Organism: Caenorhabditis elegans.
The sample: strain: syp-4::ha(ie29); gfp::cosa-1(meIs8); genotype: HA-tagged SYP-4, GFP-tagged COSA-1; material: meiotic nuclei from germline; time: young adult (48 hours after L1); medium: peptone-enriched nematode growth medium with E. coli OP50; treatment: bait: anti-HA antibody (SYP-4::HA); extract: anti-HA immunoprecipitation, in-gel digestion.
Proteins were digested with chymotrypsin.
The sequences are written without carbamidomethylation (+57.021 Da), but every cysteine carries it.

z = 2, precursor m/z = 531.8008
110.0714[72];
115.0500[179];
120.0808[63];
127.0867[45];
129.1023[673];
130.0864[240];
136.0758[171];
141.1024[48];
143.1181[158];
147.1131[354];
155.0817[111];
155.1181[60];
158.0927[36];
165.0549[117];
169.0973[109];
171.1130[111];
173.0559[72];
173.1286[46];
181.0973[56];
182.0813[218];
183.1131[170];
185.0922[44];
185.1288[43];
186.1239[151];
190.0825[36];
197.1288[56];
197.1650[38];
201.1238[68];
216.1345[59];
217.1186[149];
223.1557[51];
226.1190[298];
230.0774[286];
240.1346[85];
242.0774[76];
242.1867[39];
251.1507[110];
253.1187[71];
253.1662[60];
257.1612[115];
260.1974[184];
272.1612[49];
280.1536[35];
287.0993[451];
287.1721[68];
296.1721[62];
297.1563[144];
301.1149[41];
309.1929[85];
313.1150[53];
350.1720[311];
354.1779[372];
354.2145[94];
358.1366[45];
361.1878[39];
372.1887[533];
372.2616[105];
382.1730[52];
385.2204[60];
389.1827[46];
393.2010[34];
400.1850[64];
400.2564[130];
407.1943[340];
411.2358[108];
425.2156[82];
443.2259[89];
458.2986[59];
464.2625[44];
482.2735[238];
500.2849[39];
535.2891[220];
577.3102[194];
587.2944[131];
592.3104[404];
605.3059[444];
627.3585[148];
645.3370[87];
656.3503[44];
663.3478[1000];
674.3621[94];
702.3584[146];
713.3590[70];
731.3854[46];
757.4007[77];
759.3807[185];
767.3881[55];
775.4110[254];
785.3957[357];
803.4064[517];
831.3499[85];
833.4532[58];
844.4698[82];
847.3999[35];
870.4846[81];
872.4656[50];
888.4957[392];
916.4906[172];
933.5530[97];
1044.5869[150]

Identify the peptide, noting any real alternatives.
EVRGYPTLK (99%)

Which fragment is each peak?
129.1023 y1-H2O
803.4064 b7
605.3059 b5
888.4957 a8
785.3957 b7-H2O
147.1131 y1
775.4110 a7
130.0864 y1-NH3
577.3102 a5
260.1974 y2
916.4906 b8
136.0758 immonium Y
702.3584 b6
587.2944 b5-H2O
933.5530 y8
674.3621 a6
425.2156 b4-NH3
201.1238 a2
385.2204 b3
458.2986 y4
242.1867 y2-H2O
393.2010 b7-H2O^2

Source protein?
Protein disulfide-isomerase 2 (pdi-2, Q17770), residues 94 to 102.

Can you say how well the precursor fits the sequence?
Calculated m/z 531.8007 implies an error of +0.1 ppm.

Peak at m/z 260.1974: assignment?
mz=260.1974; ion=y2; description=the last 2 residues (LK), charge 1+

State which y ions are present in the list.
y1, y2, y4 and y8.